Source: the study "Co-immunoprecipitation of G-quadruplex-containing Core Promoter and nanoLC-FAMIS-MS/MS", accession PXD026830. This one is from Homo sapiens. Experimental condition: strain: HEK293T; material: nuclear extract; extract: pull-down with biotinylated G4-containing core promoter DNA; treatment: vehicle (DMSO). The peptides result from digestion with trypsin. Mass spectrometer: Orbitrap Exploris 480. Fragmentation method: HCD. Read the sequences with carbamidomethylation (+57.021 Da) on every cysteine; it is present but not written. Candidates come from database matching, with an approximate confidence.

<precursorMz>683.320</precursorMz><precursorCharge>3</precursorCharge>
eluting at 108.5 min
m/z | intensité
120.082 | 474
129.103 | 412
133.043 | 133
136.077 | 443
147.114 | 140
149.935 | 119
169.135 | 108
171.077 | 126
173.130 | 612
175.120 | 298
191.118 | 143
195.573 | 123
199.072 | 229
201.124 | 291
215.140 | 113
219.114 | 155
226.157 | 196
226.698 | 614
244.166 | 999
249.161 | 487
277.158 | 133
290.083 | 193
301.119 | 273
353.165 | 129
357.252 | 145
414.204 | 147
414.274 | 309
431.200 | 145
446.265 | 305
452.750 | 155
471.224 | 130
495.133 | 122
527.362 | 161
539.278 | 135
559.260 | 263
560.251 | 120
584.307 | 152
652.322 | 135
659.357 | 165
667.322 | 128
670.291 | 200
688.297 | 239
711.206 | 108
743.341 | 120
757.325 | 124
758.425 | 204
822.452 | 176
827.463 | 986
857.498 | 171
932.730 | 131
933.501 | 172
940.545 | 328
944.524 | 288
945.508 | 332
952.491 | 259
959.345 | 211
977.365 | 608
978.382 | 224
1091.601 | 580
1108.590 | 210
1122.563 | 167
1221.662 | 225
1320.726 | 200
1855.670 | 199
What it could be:
- TPTMQECEMLGNEIGLPK	0.99
Mods: only the fixed ones
Formula: C85H142N22O30S3
Calculated monoisotopic mass: 2046.9424 Da
Backbone bonds with an ion: 11 of 17
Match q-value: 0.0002
Protein: Zinc finger homeobox protein 4 (ZFHX4, Q86UP3)
Position in protein: 2908-2925
Taxon: Homo sapiens
Measured neutral mass: 2046.938 Da
Fragment ions: 129.10 = y1-H2O, 133.04 = imm. C(cam), 147.11 = y1, 226.16 = y2-H2O, 244.17 = y2, 357.25 = y3, 414.27 = y4, 431.20 = b4, 527.36 = y5, 559.26 = b5, 670.29 = b6-H2O, 688.30 = b6, 827.46 = y8, 940.55 = y9, 959.35 = b8-H2O, 977.37 = b8